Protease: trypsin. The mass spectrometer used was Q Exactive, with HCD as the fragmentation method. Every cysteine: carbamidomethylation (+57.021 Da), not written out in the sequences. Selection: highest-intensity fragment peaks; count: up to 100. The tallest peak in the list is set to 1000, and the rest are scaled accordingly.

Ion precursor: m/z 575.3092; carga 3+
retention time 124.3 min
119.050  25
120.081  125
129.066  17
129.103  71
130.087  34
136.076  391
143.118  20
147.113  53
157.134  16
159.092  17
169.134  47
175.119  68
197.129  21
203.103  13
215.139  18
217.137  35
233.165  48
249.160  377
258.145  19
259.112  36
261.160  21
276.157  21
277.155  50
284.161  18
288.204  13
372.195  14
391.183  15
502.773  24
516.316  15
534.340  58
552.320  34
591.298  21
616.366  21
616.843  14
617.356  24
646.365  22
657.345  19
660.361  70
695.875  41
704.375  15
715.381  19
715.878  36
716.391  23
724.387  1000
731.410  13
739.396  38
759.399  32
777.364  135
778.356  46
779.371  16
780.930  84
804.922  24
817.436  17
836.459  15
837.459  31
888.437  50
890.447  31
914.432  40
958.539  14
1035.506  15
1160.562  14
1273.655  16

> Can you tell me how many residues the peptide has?
Residues: 15.

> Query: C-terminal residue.
Arginine [R].

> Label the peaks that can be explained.
175.119 [y1] | 288.204 [y2] | 534.340 [y4] | 552.320 [y9^2] | 616.843 [y10^2] | 660.361 [y11^2] | 695.875 [y12^2] | 724.387 [y13^2] | 780.930 [y14^2] | 277.155 [b2] | 715.381 [y13-H2O^2] | 715.878 [y13-NH3^2] | 249.160 [a2] | 129.066 [internal-GA] | 233.165 [internal-FI-CO] | 261.160 [internal-FI] | 120.081 [immonium F] | 136.076 [immonium Y]

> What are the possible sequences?
YIGASEQAVRDVFIR [99%]